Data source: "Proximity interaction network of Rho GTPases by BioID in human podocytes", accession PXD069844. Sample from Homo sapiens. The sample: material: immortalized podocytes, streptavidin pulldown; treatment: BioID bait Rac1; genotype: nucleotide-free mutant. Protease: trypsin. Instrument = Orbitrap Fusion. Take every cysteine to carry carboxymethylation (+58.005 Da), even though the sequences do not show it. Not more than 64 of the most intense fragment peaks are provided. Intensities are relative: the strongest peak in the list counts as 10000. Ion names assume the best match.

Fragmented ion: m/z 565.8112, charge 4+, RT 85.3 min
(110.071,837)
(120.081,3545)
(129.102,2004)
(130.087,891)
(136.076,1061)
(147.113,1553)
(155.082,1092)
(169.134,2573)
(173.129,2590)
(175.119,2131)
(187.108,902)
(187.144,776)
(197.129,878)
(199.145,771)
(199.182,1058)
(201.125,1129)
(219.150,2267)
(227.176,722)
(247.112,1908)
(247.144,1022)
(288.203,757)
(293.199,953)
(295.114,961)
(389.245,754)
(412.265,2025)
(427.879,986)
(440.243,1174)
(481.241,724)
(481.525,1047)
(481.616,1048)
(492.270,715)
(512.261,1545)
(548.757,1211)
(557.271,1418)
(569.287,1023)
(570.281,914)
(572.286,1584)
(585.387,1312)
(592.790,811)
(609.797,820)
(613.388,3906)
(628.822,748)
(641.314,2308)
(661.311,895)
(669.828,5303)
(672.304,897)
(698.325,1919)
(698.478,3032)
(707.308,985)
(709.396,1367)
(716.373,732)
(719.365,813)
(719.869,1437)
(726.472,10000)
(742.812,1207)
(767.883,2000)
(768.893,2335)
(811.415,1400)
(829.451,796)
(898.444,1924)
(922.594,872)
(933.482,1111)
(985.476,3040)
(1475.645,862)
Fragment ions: 110.071 imm. H | 120.081 imm. F | 155.082 internal-GP | 169.134 internal-PV-CO | 173.129 internal-SL-CO | 175.119 y1+ | 197.129 internal-PV | 199.182 internal-IL-CO | 201.125 internal-SL | 219.150 a2+ | 227.176 internal-IL | 247.144 b2+ | 412.265 b7++ | 427.879 y11+++ | 440.243 y3+ | 512.261 y14+++ | 548.757 y9-NH3++ | 557.271 y9++ | 569.287 y4+ | 585.387 a5+ | 592.790 y10++ | 613.388 b5+ | 641.314 y11++ | 661.311 y12-NH3++ | 669.828 y12++ | 698.325 y5+ | 698.478 a6+ | 719.365 y13++ | 726.472 b6+ | 767.883 y14++ | 811.415 y6+ | 898.444 y7+ | 922.594 b8+ | 985.476 y8+
Assignment: FVRPILPVGPAQSSLEEQHR [high]
Mods: none; Elemental formula: C101H162N30O29; Explained intensity: 68%; Protein match: PH and SEC7 domain-containing protein 4 (PSD4, Q8NDX1); Precursor neutral mass: 2259.216 Da